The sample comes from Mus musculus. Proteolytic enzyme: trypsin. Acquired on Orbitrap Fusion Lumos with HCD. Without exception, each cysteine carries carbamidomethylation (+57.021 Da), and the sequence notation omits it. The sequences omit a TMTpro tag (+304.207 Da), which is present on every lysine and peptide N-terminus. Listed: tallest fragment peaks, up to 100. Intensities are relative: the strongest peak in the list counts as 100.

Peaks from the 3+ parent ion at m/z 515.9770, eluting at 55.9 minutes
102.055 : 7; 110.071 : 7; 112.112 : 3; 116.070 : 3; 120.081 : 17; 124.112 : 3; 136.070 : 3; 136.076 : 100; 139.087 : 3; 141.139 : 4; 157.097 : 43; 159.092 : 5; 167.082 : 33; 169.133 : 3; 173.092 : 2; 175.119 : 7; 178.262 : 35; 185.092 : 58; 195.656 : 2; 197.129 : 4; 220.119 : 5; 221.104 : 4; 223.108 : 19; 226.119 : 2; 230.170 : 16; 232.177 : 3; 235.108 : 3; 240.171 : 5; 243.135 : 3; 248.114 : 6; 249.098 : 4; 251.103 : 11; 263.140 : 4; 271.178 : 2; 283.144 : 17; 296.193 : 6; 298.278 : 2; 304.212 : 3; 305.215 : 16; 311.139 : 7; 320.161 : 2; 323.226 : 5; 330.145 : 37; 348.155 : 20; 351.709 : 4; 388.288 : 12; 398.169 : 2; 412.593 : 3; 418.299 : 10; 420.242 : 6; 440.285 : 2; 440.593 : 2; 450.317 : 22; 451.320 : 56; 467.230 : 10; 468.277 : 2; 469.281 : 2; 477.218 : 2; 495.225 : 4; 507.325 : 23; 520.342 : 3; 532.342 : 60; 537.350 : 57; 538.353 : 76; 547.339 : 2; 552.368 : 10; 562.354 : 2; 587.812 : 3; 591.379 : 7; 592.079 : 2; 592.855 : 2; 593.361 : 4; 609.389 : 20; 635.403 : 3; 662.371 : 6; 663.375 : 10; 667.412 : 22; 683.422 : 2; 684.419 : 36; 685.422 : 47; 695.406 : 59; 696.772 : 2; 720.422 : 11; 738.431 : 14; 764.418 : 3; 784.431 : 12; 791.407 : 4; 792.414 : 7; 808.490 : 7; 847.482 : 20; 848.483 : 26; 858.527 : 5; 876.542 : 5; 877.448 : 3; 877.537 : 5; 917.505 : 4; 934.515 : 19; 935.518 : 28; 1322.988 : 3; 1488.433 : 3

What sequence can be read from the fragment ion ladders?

Precursor neutral mass is 1544.909 Da (m/z 515.9770, charge state 3+).

y series, C-terminal residue first, counted from water plus a proton (19.018):
y1 451.320: +432.302 = K(+304.21)
y2 552.368: +101.048 = T
y3 609.389: +57.021 = G
y4 738.431: +129.042 = E
Going from the last y ion to the whole peptide (MH+): 807.49 = an open gap

b series from the N-terminal end, starting value H+ (1.007):
b1 418.299: +417.292 = L/I with the terminal +304.21
b2 532.342: +114.043 = N
b3 695.406: +163.064 = Y
b4 808.490: +113.084 = L/I

The sequence assigned to this spectrum is LNYIEGTK, and its computed mass is 1544.906 Da. The steps do not tell L from I, so the letters chosen there are not shown by the ladders.

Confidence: near certain, 99%
Assignments:
102.055	immonium E
136.076	immonium Y
296.193	y3-H2O²⁺
305.215	whole tag
418.299	b1
451.320	y1
532.342	b2
552.368	y2
591.379	y3-H2O
609.389	y3
667.412	a3
695.406	b3
720.422	y4-H2O
738.431	y4
808.490	b4